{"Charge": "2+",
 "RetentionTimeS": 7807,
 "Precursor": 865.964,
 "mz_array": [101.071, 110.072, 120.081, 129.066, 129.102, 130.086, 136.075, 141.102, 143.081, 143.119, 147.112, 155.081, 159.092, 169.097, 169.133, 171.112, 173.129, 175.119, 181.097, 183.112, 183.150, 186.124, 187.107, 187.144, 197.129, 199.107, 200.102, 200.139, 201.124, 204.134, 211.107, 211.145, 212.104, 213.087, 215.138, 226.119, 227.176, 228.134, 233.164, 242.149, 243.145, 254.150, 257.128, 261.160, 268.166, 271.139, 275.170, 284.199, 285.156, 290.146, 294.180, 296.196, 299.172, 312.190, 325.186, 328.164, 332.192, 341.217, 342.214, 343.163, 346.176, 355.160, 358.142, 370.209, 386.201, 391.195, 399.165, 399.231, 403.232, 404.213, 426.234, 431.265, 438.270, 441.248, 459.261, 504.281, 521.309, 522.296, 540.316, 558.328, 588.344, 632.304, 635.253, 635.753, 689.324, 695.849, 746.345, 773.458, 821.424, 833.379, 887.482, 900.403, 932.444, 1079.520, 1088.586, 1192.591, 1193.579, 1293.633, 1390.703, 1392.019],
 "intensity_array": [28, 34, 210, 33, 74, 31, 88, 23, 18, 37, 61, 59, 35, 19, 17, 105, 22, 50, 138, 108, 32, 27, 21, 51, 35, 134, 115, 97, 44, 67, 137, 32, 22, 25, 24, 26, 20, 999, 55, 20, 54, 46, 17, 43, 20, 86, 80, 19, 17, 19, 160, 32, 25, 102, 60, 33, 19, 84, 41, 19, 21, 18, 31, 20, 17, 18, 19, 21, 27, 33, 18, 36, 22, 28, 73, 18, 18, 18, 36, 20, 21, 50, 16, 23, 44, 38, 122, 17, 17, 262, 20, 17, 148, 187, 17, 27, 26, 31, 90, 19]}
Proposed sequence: LNIPTIFVSGGPMEAGK
Confidence: 99%
Alternative assignments: nothing close
Elemental formula: C78H127N19O23S | Theoretical neutral mass: 1729.9073 Da | Backbone bonds with an ion: 14 of 16 | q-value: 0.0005 | Observed mass: 1729.913 Da | Order taken from the database: L1-N2, P12-M13
Fragment annotation:
* 228.134 = b_2+
* 833.379 = y_9+
* 120.081 = Imm-F
* 1079.520 = y_11+
* 294.180 = int. IPT-H2O
* 932.444 = y_10+
* 181.097 = int. PT-H2O
* 211.107 = b_2-NH3+
* 199.107 = int. PT
* 746.345 = y_8+
* 171.112 = int. PT-CO
* 312.190 = int. IPT
* 200.139 = a_2+
* 1390.703 = y_14+
* 341.217 = b_3+
* 275.170 = y_3+
* 129.102 = y_1-H2O+
* 459.261 = int. PTIF
* 204.134 = y_2+
* 147.112 = y_1+
* 325.186 = int. NIP
* 155.081 = int. GP
* 233.164 = int. IF-CO
* 187.144 = int. TI-CO
* 632.304 = y_6+
* 689.324 = y_7+
* 261.160 = int. IF
* 695.849 = y_14++
* 197.129 = int. TI-H2O
* 129.066 = int. AG
* 404.213 = y_4+
* 211.145 = int. IP
* 183.150 = int. IP-CO
* 358.142 = int. PME
* 130.086 = y_1-NH3+
* 1293.633 = y_13+
* 101.071 = int. AG-CO
* 1192.591 = y_12+
* 186.124 = y_2-H2O+
* 215.138 = int. TI
* 212.104 = int. GGP
* 438.270 = b_4+
* 187.107 = y_2-NH3+
* 558.328 = int. PTIFV
* 521.309 = b_5-H2O+
* 426.234 = int. NIPT
* 522.296 = b_5-NH3+
* 391.195 = int. FVSG
* 386.201 = y_4-H2O+

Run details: Digestion was done with trypsin. Acquired on Q Exactive with HCD.